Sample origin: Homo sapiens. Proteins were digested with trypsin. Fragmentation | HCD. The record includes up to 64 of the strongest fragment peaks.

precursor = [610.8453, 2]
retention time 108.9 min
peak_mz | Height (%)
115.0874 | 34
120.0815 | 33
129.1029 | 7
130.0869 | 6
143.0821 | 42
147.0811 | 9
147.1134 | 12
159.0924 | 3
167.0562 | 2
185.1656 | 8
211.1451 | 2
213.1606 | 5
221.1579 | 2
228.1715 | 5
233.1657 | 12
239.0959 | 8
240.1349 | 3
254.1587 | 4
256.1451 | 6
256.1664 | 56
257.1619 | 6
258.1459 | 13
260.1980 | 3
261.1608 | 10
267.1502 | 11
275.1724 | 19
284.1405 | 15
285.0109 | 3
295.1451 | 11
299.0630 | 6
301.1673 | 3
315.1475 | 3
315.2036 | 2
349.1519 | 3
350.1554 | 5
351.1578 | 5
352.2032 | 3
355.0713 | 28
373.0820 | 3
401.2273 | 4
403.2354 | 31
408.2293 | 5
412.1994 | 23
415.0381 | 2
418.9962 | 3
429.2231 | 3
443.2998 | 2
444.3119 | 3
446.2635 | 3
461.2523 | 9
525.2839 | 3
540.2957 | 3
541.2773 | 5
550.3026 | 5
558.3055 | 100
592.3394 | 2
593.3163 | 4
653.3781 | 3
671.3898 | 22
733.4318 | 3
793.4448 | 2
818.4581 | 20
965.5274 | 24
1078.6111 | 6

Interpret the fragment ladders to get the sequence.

The precursor's neutral mass is 1219.676 Da, given m/z 610.8453 and charge 2+.

y series (read from the C-terminus; start 19.018, water plus a proton):
y1 147.1134: +128.0956 = K
y2 275.1724: +128.0590 = Q
y3 461.2523: +186.0799 = W
y4 558.3055: +97.0532 = P
y5 671.3898: +113.0843 = L/I
y6 818.4581: +147.0683 = F
y7 965.5274: +147.0693 = F
y8 1078.6111: +113.0837 = L/I
Gap from the last y ion to MH+: 142.07 = a gap consistent with A + A

Take a proton (1.007) as the start and read the b series from the N-terminus:
b ion 143.0821: +142.0748 = a gap consistent with A + A
b ion 256.1664: +113.0843 = L/I
b ion 403.2354: +147.0690 = F
b ion 550.3026: +147.0672 = F

From these steps alone: [gap 142.0748]LFFLPWQK. I and L are not distinguished.

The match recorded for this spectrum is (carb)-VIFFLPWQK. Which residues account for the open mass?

Gap 142.0748 -> (carb)-V (142.074)
Total: 1219.675 Da calculated, 1219.676 Da from the precursor.

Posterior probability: 0.99
Fragment annotation:
558.3055: y4
256.1664: b2
143.0821: b1
115.0874: a1
120.0815: Imm-F
403.2354: b3
965.5274: y7
412.1994: int PWQ
671.3898: y5
818.4581: y6
275.1724: y2
284.1405: int PW
258.1459: y2-NH3
233.1657: int IF-CO
147.1134: y1
295.1451: int FF
267.1502: int FF-CO
261.1608: int IF
461.2523: y3
129.1029: y1-H2O
130.0869: y1-NH3
257.1619: y2-H2O
1078.6111: y8
256.1451: int PW-CO
408.2293: int IFF
228.1715: a2
541.2773: y4-NH3
550.3026: b4
315.1475: int WQ
540.2957: y4-H2O
159.0924: Imm-W
525.2839: int LPWQ
211.1451: int LP